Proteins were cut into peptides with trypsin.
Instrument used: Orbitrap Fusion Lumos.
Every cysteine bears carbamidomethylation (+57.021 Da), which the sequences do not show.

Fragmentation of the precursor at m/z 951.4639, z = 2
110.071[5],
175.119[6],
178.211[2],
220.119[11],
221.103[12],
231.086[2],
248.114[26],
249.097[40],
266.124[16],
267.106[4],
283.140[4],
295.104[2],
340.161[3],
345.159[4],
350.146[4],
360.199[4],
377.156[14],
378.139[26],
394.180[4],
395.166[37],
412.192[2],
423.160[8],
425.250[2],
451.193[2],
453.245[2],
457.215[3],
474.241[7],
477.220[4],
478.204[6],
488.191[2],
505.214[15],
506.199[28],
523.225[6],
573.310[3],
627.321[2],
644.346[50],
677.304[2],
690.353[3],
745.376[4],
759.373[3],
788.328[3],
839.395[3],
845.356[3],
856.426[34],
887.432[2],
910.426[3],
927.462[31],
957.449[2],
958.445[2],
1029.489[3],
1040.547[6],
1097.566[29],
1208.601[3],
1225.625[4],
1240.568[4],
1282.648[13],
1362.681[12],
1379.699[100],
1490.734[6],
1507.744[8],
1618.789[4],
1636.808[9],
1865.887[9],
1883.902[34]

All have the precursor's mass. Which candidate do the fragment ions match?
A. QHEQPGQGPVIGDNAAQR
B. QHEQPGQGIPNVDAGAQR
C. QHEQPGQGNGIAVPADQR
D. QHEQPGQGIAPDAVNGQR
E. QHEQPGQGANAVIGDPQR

Answer D: QHEQPGQGIAPDAVNGQR. Matched b and y ions per candidate: 14 for A, 15 for B, 14 for C, 20 for D and 14 for E.

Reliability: 99%
Explained peaks:
110.071: imm. H
175.119: y1+
248.114: b2-H2O+
249.097: b2-NH3+
266.124: b2+
267.106: internal-HE
283.140: internal-QPG
340.161: internal-PGQG
360.199: y3+
377.156: b3-H2O+
378.139: b3-NH3+
395.166: b3+
453.245: internal-PGQGI
457.215: y4-NH3+
474.241: y4+
505.214: b4-H2O+
506.199: b4-NH3+
523.225: b4+
573.310: y5+
627.321: y6-NH3+
644.346: y6+
677.304: b6+
690.353: y14++
745.376: y15-H2O++
759.373: y7+
788.328: b7-NH3+
839.395: y8-NH3+
845.356: b8-NH3+
856.426: y8+
887.432: y17++
927.462: y9+
957.449: b9-H2O+
958.445: b9-H2O+ M+1
1040.547: y10+
1097.566: y11+
1208.601: y12-NH3+
1225.625: y12+
1240.568: b12-H2O+
1282.648: y13+
1362.681: y14-NH3+
1379.699: y14+
1490.734: y15-NH3+
1618.789: y16-H2O+
1636.808: y16+